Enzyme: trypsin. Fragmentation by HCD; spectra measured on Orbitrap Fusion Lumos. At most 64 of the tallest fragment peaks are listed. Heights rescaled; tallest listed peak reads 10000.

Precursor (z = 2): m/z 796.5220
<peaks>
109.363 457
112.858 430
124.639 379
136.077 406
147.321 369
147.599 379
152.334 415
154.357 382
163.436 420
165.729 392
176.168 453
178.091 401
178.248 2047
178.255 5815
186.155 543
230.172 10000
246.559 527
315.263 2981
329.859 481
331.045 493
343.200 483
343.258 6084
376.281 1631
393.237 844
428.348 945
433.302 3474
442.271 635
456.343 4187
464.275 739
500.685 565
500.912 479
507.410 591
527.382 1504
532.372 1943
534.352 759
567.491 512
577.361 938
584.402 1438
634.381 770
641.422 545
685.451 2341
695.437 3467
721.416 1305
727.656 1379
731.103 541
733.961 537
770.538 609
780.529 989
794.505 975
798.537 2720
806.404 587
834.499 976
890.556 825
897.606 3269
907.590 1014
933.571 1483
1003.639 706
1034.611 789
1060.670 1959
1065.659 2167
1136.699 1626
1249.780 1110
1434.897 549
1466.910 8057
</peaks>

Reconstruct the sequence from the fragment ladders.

The precursor's neutral mass is 1591.029 Da, given m/z 796.5220 and charge 2+.

y ions, from the C-terminus, starting at water plus a proton (19.018):
y1 376.281: +357.263 = K(+229.16)
y2 433.302: +57.021 = G
y3 532.372: +99.070 = V
y4 695.437: +163.065 = Y
y5 794.505: +99.068 = V
y6 907.590: +113.085 = L/I
y8 1065.659: +158.069 = possibly A + S, or G + T
y9 1136.699: +71.040 = A
y10 1249.780: +113.081 = L/I
From the final y ion to the full peptide (MH+): 342.26 = L/I with the terminal +229.16

The b ions, taken from the N-terminus, build up from a proton (1.007):
b1 343.258: +342.251 = L/I with the terminal +229.16
b2 456.343: +113.085 = L/I
b3 527.382: +71.039 = A
b4 584.402: +57.020 = G
b5 685.451: +101.049 = T
b6 798.537: +113.086 = L/I
b7 897.606: +99.069 = V
b8 1060.670: +163.064 = Y
What is left from the last b ion to MH+ less water: 513.36 = possibly K(+229.16) + R

[TMT6plex]-IIAGTLVYVGK[TMT6plex], calculated mass 1591.011 Da, is the peptide that was matched. These steps cannot tell L from I.

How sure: 99%
Marked peaks:
136.077 → immonium Y
230.172 → intact tag
315.263 → a1+
343.200 → IAGT internal
343.258 → b1+
376.281 → y1+
428.348 → a2+
433.302 → y2+
456.343 → b2+
527.382 → b3+
532.372 → y3+
584.402 → b4+
685.451 → b5+
695.437 → y4+
770.538 → a6+
780.529 → b6-H2O+
794.505 → y5+
798.537 → b6+
890.556 → y6-NH3+
897.606 → b7+
907.590 → y6+
1060.670 → b8+
1065.659 → y8+
1136.699 → y9+
1249.780 → y10+